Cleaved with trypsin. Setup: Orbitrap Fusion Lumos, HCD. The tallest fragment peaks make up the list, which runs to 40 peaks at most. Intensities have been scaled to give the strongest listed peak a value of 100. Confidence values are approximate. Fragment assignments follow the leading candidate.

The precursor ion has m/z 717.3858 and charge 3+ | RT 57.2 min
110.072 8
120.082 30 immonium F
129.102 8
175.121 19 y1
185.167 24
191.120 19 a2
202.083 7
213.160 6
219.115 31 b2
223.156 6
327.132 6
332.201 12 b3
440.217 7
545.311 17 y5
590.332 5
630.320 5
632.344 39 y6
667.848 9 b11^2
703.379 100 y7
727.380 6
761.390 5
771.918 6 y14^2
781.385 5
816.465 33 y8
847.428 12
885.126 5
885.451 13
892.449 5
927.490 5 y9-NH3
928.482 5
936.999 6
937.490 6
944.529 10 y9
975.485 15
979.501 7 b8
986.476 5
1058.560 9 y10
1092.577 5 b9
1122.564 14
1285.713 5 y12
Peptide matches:
* FALFEKENLNQIASGIAER, 0.99
Modifications: none
Molecular formula: C96H152N26O30
Mass error: +8.7 ppm
Cleavages seen: 12 of 18
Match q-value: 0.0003
Observed mass: 2149.136 Da